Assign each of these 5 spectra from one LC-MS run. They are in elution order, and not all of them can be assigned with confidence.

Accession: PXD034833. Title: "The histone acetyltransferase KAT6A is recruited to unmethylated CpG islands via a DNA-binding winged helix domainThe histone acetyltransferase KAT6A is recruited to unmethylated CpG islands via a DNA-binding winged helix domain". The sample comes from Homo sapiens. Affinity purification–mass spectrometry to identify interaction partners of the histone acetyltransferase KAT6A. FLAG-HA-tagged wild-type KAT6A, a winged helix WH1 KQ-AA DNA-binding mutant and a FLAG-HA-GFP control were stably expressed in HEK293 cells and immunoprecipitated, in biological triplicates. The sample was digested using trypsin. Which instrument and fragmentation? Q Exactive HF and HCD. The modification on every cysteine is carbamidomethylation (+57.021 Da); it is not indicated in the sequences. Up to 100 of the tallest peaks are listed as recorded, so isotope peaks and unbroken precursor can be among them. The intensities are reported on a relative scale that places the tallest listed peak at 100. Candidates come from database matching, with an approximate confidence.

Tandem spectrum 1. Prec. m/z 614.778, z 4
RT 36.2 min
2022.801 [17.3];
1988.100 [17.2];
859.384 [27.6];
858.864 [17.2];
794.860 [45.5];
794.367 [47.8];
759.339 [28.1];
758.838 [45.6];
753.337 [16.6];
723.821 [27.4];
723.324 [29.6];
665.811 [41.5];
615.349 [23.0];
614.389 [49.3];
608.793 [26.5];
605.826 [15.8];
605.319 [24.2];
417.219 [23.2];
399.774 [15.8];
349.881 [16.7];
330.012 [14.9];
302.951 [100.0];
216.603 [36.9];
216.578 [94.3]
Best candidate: AGAPADQGAEAADNQREEAADNQR via the M+1 peak (90%)
Peak assignments: 417.219 y3, 608.793 y10 2+, 665.811 y11 2+, 723.324 y12 2+, 723.821 y12 2+ 13C, 753.337 b16-H2O 2+, 758.838 y13 2+, 759.339 y13 2+ 13C, 794.367 y14 2+, 858.864 y15 2+

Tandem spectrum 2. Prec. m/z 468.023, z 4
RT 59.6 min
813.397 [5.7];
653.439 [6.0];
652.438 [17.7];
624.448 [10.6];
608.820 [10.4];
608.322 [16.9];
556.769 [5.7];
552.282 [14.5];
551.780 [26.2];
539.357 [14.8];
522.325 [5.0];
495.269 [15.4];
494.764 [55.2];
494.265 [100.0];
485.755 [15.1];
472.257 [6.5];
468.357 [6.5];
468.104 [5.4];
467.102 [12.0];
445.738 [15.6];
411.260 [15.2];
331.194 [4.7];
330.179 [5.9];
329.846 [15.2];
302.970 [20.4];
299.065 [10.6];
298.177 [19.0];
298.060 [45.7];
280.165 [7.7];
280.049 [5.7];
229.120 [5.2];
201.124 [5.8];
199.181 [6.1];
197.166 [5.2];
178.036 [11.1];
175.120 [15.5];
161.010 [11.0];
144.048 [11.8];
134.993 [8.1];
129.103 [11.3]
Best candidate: KLPSLLLDPTEETVRR via the M+2 peak (90%)
Peak assignments: 175.120 y1, 201.124 int SL, 229.120 int LD, 280.165 int LPS-H2O, 298.177 int LPS, 329.846 y8 3+, 330.179 y8 3+ 13C, 411.260 int LPSL, 445.738 y7 2+, 485.755 y8-NH3 2+, 494.265 y8 2+, 494.764 y8 2+ 13C, 495.269 y8 2+ 13C2, 522.325 b5-NH3, 539.357 b5, 551.780 y9 2+, 552.282 y9 2+ 13C, 608.322 y10 2+, 608.820 y10 2+ 13C, 624.448 a6, 652.438 b6, 653.439 b6 13C

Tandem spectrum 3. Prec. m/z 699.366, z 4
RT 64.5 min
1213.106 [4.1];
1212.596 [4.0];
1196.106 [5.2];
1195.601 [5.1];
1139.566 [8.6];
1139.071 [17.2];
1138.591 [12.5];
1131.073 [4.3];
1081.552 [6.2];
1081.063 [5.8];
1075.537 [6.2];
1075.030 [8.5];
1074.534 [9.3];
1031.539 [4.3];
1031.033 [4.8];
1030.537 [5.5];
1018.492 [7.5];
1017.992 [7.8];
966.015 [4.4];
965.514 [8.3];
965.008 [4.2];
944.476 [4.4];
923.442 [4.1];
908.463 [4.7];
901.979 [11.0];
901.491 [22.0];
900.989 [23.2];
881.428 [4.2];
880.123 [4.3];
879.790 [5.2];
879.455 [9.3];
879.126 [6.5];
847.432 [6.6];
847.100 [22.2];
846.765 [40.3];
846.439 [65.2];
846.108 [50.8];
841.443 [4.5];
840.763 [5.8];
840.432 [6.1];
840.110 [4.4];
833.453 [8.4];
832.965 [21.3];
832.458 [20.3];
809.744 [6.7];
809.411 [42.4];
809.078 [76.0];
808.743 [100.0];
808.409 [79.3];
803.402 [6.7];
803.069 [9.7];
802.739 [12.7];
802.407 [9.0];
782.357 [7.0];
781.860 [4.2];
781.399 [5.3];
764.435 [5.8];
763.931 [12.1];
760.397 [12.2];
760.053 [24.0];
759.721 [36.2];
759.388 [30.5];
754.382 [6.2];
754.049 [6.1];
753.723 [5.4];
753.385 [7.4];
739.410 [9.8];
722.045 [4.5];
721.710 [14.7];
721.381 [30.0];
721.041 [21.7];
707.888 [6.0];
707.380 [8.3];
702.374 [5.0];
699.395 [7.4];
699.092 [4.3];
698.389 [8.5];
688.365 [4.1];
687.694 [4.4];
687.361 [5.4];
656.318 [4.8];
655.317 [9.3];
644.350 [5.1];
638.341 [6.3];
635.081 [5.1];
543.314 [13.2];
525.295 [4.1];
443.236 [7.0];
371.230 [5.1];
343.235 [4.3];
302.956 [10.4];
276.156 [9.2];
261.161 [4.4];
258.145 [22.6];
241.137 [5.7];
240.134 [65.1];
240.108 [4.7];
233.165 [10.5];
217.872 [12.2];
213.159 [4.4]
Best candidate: ASVLFDTMQHHLALNRDLSTPGLEK via the M+1 peak (98%)
Peak assignments: 213.159 int VL, 233.165 int LF-CO, 240.134 b3-H2O, 241.137 b3-H2O 13C, 258.145 b3, 261.161 int LF, 276.156 y2, 343.235 a4, 371.230 b4, 543.314 y5, 687.361 y18 3+, 687.694 y18 3+ 13C, 707.380 y13 2+, 707.888 y13 2+ 13C, 721.041 y19 3+, 721.381 y19 3+ 13C, 721.710 y19 3+ 13C2, 722.045 y19 3+ 13C3, 759.388 y20 3+, 759.721 y20 3+ 13C, 760.053 y20 3+ 13C2, 763.931 y14 2+, 764.435 y14 2+ 13C, 802.407 b22 3+, 802.739 b22 3+ 13C, 803.069 b22 3+ 13C2, 803.402 b22 3+ 13C3, 808.409 y21 3+, 808.743 y21 3+ 13C, 809.078 y21 3+ 13C2, 809.411 y21 3+ 13C3, 832.458 y15 2+, 832.965 y15 2+ 13C, 840.110 b23 3+, 846.108 y22 3+, 846.439 y22 3+ 13C, 879.126 y23 3+, 879.455 y23 3+ 13C, 879.790 y23 3+ 13C2, 880.123 y23 3+ 13C3, 900.989 y16 2+, 901.491 y16 2+ 13C, 965.008 y17 2+, 965.514 y17 2+ 13C, 966.015 y17 2+ 13C2, 1030.537 y18 2+, 1031.033 y18 2+ 13C, 1031.539 y18 2+ 13C2, 1081.063 y19 2+

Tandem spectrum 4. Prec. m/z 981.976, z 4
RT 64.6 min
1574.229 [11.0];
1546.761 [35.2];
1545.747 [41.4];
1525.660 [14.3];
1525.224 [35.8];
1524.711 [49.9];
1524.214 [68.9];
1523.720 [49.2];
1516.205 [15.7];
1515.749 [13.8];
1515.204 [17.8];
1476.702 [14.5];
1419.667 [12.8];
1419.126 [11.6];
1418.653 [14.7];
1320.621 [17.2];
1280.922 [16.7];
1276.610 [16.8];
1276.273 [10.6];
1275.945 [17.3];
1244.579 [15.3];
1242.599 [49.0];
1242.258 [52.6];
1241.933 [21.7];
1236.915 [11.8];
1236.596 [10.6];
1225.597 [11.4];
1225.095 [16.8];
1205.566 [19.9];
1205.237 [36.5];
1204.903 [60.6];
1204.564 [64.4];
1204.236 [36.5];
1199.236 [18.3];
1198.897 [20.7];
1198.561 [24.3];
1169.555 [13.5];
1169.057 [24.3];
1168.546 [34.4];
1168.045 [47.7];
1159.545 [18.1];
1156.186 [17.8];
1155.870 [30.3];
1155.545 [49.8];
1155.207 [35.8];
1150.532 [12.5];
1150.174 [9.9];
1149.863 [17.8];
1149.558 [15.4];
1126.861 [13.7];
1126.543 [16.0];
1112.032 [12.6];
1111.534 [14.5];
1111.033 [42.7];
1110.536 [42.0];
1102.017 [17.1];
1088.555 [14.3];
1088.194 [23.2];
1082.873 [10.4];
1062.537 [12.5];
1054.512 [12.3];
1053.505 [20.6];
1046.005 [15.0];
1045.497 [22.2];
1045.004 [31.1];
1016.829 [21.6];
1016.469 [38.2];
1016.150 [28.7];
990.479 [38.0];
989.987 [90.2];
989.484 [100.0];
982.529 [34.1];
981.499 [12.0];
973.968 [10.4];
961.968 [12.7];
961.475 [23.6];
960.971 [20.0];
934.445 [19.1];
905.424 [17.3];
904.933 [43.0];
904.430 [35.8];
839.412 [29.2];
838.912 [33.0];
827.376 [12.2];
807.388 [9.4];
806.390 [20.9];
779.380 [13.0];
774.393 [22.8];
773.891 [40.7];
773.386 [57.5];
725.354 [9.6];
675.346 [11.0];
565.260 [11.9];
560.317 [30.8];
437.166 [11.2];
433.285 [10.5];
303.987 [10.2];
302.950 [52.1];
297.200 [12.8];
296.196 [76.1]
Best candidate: VTLFSDSKPLGSEDIDNQGLMMPKEEKQMDLNTGR via the M+1 peak (99%)
Peak assignments: 296.196 b3-H2O, 297.200 b3-H2O 13C, 437.166 int FSDS, 560.317 y5, 675.346 y6, 773.386 y13 2+, 773.891 y13 2+ 13C, 774.393 y13 2+ 13C2, 806.390 y7, 807.388 y7 13C, 838.912 y14 2+, 839.412 y14 2+ 13C, 904.430 y15 2+, 904.933 y15 2+ 13C, 934.445 y8, 960.971 y16 2+, 961.475 y16 2+ 13C, 961.968 y16 2+ 13C2, 973.968 b18 2+, 989.484 y17 2+, 989.987 y17 2+ 13C, 1016.150 y27 3+, 1045.004 y18-NH3 2+, 1045.497 y18-NH3 2+ 13C, 1046.005 y18-NH3 2+ 13C2, 1053.505 y18 2+, 1062.537 y9, 1102.017 y19-NH3 2+, 1110.536 y19 2+, 1111.033 y19 2+ 13C, 1111.534 y19 2+ 13C2, 1112.032 y19 2+ 13C3, 1155.207 y31 3+, 1155.545 y31 3+ 13C, 1155.870 y31 3+ 13C2, 1159.545 y20-NH3 2+, 1168.045 y20 2+, 1168.546 y20 2+ 13C, 1169.057 y20 2+ 13C2, 1169.555 y20 2+ 13C3, 1204.236 y32 3+, 1204.564 y32 3+ 13C, 1204.903 y32 3+ 13C2, 1205.237 y32 3+ 13C3, 1241.933 y33 3+, 1242.258 y33 3+ 13C, 1242.599 y33 3+ 13C2, 1320.621 y11, 1418.653 y25 2+, 1515.204 y27-NH3 2+, 1523.720 y27 2+, 1524.214 y27 2+ 13C, 1524.711 y27 2+ 13C2, 1525.224 y27 2+ 13C3

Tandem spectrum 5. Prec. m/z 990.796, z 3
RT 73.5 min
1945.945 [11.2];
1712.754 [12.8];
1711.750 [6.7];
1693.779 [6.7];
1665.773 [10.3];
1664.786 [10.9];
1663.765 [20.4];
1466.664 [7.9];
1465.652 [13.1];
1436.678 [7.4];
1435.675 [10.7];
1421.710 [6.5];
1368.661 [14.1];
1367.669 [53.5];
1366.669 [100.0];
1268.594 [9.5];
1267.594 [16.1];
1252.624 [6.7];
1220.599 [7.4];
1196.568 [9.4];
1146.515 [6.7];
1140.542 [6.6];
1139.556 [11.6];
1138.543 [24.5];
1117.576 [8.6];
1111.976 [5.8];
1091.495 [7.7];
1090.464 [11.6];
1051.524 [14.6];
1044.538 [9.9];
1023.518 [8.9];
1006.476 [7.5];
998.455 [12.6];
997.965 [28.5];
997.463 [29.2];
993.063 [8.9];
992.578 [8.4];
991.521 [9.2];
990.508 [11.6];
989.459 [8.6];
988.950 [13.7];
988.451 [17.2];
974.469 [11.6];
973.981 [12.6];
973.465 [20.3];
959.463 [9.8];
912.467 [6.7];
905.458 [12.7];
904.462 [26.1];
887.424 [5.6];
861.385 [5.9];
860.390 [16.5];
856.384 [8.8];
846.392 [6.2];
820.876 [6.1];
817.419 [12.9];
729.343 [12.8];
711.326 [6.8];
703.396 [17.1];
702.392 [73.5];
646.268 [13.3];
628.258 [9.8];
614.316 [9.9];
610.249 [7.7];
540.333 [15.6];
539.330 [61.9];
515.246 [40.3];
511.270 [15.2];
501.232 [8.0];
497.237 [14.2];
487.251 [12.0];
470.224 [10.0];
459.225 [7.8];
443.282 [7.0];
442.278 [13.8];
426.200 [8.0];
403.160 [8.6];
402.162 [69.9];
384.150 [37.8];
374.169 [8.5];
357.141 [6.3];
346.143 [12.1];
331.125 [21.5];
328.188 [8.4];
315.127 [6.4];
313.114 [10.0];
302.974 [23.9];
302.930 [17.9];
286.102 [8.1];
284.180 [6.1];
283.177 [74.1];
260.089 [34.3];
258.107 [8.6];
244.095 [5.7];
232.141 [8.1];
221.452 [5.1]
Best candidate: DSQGLLDSSLMASGTASRSEDEESLAGQK via the M+1 peak (60%)
Peak assignments: 313.114 b3-H2O, 331.125 b3, 501.232 b5, 614.316 b6, 711.326 b7-H2O, 729.343 b7, 988.451 b20-H2O 2+, 988.950 b20-H2O 2+ 13C, 989.459 b20-H2O 2+ 13C2, 997.463 b20 2+, 997.965 b20 2+ 13C, 1435.675 y13, 1436.678 y13 13C